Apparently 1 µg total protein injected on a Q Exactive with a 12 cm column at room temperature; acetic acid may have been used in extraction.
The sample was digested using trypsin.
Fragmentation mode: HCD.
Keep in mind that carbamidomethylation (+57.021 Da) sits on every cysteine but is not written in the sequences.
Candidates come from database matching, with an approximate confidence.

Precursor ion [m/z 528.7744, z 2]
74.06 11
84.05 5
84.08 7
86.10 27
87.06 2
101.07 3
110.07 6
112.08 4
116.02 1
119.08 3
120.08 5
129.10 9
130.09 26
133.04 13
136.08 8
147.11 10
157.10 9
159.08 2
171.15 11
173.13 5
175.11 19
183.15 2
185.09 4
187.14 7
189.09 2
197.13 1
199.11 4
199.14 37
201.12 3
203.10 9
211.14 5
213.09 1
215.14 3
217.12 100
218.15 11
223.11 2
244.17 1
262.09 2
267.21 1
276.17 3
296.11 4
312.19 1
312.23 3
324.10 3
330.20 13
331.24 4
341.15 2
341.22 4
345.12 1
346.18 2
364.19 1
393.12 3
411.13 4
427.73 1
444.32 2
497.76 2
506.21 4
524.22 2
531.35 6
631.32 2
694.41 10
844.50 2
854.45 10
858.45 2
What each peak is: y1 +K at 147.11, y2 +A at 218.15, y3 +I at 331.24, y4 +L at 444.32, y5 +S at 531.35, y6 +Y at 694.41, y7 +C at 854.45, y7^2 at 427.73, b2 +TT at 203.10, y1-H2O at 129.10, y1-NH3 at 130.09, y2-NH3 at 201.12, b2-H2O at 185.09, b3-H2O at 345.12, a1 at 74.06, a2 at 175.11, internal YSL-H2O at 346.18, internal YSL at 364.19, internal CYS-H2O at 393.12, internal CYS at 411.13, internal CYSL at 524.22, Imm-K-NH3 at 84.08, Imm-L/I at 86.10, Imm-C(cam) at 133.04, Imm-Y at 136.08
Best hit: TTCYSLIAK
Reliability: 99%
Mods: only the fixed ones; Chemical formula: C46H77N11O15S; Monoisotopic mass: 1055.5321 Da; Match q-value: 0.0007; Measured neutral mass: 1055.534 Da